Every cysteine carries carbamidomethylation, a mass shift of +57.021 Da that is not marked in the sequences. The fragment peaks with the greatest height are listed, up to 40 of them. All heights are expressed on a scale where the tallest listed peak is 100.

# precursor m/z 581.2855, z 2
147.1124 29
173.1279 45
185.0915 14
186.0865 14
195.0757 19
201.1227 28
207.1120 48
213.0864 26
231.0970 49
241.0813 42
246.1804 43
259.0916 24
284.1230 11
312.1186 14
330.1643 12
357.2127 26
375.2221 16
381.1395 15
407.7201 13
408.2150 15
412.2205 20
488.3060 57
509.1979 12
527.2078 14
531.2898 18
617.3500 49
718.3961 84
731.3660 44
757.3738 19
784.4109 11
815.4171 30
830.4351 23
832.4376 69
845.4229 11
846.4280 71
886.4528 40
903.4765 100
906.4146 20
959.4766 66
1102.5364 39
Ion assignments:
m/z 147.11: y1 +K
m/z 246.18: y2 +V
m/z 375.22: y3 +E
m/z 488.31: y4 +L
m/z 617.35: y5 +E
m/z 718.40: y6 +T
m/z 832.44: y7 +N
m/z 903.48: y8 +A
m/z 259.09: b2 +EE
m/z 357.21: y3-H2O
m/z 815.42: y7-NH3
m/z 407.72: y7-H2O^2
m/z 886.45: y8-NH3
m/z 241.08: b2-H2O
m/z 312.12: b3-H2O
m/z 527.21: b5-H2O
m/z 231.10: a2
m/z 186.09: internal AN
Possible sequences:
1) EEANTELEVK [99%]
Modified residues: none | Calculated monoisotopic mass: 1160.5561 Da | Intensity explained: 55% | Bonds covered: 8 of 9 | Organism: Homo sapiens | Observed mass: 1160.556 Da | Termini: one end was not made by the enzyme

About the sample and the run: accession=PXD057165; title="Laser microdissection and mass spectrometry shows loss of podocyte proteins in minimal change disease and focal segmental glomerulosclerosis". The material is from Homo sapiens. The sample: material: kidney glomeruli (laser-microdissected, FFPE biopsy); clinical group: control (time zero kidney transplant). Peptides were produced with trypsin as the protease. Mass spectrometer used: Q Exactive.